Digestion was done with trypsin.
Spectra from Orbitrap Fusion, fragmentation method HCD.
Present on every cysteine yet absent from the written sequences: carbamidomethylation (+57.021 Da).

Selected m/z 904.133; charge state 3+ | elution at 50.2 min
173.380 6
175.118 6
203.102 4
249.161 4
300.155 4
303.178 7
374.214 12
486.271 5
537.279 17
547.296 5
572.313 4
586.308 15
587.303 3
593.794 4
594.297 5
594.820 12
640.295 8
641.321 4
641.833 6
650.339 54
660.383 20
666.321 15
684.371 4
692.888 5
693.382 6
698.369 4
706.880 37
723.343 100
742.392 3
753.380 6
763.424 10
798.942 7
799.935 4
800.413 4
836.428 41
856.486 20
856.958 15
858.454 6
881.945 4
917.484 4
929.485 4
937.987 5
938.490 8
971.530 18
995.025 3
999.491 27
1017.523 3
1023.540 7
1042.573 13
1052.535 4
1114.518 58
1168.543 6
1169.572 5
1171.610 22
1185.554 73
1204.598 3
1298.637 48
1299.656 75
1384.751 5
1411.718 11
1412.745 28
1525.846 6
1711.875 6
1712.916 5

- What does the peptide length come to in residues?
  23 residues long.

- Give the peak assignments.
  y6 = 723.343; y10 = 1185.554; y9 = 1114.518; b11++ = 650.339; y11 = 1298.637; y7 = 836.428; b12++ = 706.880; b12 = 1412.745; y8 = 999.491; b10 = 1171.610; b5 = 660.383; b8 = 971.530; y4 = 537.279; y5 = 666.321; b10++ = 586.308; b9 = 1042.573; y3 = 374.214; y12 = 1411.718; b13++ = 763.424; int PVDAEQ = 640.295; b16++ M+1 = 938.490; b14++ = 798.942; y2 = 303.178; b13 = 1525.846; y1 = 175.118; b16++ = 937.987; b4 = 547.296; a12 = 1384.751; b8++ = 486.271; int LAD = 300.155; a2 = 249.161; b12-NH3++ = 698.369

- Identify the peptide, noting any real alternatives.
  IYNRLPVDAEQILADYLGEYAQR, confident

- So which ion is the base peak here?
  Assignment for m/z 723.343: y6, i.e. the last 6 residues (GEYAQR), charge 1+.

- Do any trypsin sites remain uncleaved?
  Missed sites: 1, after R4.

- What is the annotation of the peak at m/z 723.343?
  The annotation at m/z 723.343 is y6, which stands for the last 6 residues (GEYAQR), charge 1+.